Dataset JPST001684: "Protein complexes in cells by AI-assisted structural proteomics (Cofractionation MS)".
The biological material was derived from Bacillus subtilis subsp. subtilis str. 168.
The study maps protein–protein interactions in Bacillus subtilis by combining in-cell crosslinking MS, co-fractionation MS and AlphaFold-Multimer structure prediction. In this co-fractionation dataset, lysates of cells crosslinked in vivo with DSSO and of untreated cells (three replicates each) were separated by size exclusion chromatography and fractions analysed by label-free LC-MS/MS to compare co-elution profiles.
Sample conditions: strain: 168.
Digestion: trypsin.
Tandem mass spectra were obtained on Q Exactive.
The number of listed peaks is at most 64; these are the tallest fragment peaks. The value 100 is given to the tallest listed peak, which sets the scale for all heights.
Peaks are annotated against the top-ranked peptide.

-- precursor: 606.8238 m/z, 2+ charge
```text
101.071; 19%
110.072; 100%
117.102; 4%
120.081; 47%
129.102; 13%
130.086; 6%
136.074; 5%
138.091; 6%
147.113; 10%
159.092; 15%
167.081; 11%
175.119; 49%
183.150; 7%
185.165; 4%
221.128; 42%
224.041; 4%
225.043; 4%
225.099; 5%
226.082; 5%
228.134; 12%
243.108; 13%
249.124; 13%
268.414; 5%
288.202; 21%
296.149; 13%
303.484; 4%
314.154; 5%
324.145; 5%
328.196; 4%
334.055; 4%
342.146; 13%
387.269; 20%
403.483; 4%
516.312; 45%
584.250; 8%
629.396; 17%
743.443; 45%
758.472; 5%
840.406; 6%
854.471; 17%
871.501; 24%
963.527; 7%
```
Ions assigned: y1 +R at 175.119; y2 +I at 288.202; y3 +V at 387.269; y4 +E at 516.312; y5 +I at 629.396; y6 +N at 743.443; y7 +Q at 871.501; b3 +(pyro)-QMV at 342.146; b5 +QN at 584.250; y7-NH3 at 854.471; a3 at 314.154; imm Q at 101.071
Likeliest peptide: (pyro)-QMVQNIEVIR
Confidence in the match: very strong
Mods: cyclisation to pyroglutamate on the N-terminus
Calculated monoisotopic mass: 1211.6332 Da
Protein: Glucose-6-phosphate 1-dehydrogenase (zwf, P54547)
Position in protein: 184-193
Species: Bacillus subtilis
Precursor neutral mass: 1211.633 Da
Stretches of unproven order: Q1-V3